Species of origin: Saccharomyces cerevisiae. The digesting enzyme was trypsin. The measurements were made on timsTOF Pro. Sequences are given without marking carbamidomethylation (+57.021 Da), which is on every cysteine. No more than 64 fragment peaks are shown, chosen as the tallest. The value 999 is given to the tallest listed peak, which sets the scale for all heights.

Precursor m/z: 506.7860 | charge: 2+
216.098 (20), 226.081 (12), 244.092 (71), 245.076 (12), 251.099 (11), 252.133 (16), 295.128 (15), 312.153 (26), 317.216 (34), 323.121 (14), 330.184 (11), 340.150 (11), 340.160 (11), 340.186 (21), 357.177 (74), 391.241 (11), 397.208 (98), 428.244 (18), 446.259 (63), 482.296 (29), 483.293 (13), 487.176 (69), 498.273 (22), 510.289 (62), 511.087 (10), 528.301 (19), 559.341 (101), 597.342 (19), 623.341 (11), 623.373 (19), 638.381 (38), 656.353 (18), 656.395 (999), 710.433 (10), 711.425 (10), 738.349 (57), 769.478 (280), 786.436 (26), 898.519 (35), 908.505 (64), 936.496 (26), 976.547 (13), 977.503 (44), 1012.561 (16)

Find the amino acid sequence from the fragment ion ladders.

Precursor m/z 506.7860 at 2+ works out to 1011.557 Da neutral mass.

For the y series, read from the C-terminus and start from water plus a proton (19.018):
y(n) 317.216: +298.198 = a gap that this step does not resolve
y(n) 446.259: +129.043 = E
y(n) 559.341: +113.082 = L/I
y(n) 656.395: +97.054 = P
y(n) 769.478: +113.083 = L/I
y(n) 898.519: +129.041 = E
From the end of the y ladder to the whole peptide (MH+): 114.05 = N

Take a proton (1.007) as the start and read the b series from the N-terminus:
b2 244.092: +243.085 = a gap that fits D + Q, or E + N, or G + W (order open)
b3 357.177: +113.085 = L/I

The steps fix NELPLE(298.198 Da), where a mass stands for residues that they leave open. L stands for leucine or isoleucine, which have the same mass.

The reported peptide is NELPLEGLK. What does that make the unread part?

298.198 Da is GLK, whose residues add up to 298.200.
The peptide's calculated mass is 1011.560 Da.

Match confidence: very strong
Peak identities: 317.216: y3; 446.259: y4; 559.341: y5; 656.395: y6; 769.478: y7; 898.519: y8; 244.092: b2; 357.177: b3; 428.244: y4-H2O; 638.381: y6-H2O; 226.081: b2-H2O; 340.150: b3-NH3; 216.098: a2; 498.273: p-NH3++; 1012.561: p; 340.186: internal ELP; 397.208: internal PLEG; 510.289: internal PLEGL